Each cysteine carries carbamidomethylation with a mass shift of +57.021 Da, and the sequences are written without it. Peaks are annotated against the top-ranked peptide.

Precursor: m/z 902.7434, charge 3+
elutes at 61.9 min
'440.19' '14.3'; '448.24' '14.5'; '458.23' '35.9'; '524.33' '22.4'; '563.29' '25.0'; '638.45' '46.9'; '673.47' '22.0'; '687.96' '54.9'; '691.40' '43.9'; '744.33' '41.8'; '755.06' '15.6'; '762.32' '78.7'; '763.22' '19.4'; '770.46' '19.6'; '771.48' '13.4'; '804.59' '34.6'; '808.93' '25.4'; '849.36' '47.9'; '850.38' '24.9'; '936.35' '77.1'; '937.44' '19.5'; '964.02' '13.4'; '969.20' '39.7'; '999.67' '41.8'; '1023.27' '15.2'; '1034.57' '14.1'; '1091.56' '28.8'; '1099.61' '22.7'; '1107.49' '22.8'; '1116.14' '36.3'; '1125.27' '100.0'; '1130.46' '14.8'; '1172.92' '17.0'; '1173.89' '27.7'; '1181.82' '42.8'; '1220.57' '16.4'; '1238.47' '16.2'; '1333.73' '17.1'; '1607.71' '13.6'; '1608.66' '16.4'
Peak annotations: 448.24 = y4, 563.29 = y5, 762.32 = y7, 849.36 = y8, 936.35 = y9, 1099.61 = y10, 969.20 = y17++, 1125.27 = y20++, 1181.82 = y21++, 458.23 = b5, 770.46 = b8, 1107.49 = b11, 755.06 = b14++, 1607.71 = b15, 804.59 = b15++, 1130.46 = b21++, 1173.89 = b22++, 1238.47 = b23++, 744.33 = y7-H2O, 1116.14 = y20-H2O++, 440.19 = b5-H2O, 964.02 = b18-H2O++, 999.67 = b19-H2O++, 763.22 = y7 M+1, 937.44 = y9 M+1, 1608.66 = b15 M+1
Proposed sequence: STGVLPTNPEE(-18.01)SWQVYSSAQDSEGR
Confidence: 0.15
Also possible: STGVLPTNPE(-18.01)ESWQVYSSAQDSEGR 0.15

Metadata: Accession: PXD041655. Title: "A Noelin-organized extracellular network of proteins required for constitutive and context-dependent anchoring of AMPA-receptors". Organisms in this study: Mus musculus and Rattus norvegicus. Sample details: method: Orbitrap Elite, nanoLC-MS/MS, CID top-10, positive; genotype: wild type; treatment: affinity purification with anti-His-tag antibody. Protease for the digest: trypsin. For these spectra the fragmentation method was CID. Low-resolution MS/MS; allow 0.5 m/z on fragment masses.